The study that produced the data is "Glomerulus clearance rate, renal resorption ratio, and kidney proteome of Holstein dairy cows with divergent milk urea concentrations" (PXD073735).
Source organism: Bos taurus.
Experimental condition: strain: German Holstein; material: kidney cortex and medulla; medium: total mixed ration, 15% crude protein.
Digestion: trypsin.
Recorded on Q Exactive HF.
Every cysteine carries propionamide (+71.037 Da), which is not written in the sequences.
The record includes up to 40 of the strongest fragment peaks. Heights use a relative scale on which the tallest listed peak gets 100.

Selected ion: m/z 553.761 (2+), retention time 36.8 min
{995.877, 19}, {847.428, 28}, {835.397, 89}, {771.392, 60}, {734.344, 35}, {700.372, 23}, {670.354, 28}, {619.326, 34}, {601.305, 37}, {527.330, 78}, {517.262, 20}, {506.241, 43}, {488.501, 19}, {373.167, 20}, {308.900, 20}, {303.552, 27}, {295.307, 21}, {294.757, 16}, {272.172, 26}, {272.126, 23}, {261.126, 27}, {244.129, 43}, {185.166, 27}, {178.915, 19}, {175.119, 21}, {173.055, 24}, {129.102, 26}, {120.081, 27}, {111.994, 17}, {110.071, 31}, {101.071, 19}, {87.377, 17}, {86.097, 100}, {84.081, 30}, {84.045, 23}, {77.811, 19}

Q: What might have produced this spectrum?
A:
  N(+0.98)GVTDLSM(+15.99)PR - very high

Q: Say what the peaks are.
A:
immonium L/I 86.097
b(2) 173.055
y(1) 175.119
a(3) 244.129
b(3) 272.126
y(2) 272.172
b(4) 373.167
y(4) 506.241
y(5)-H2O 601.305
y(5) 619.326
y(6)-CH4SO 670.354
y(6) 734.344
y(7) 835.397

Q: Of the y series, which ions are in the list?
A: y1, y2, y4, y5, y6 and y7.

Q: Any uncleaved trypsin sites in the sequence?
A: There are none.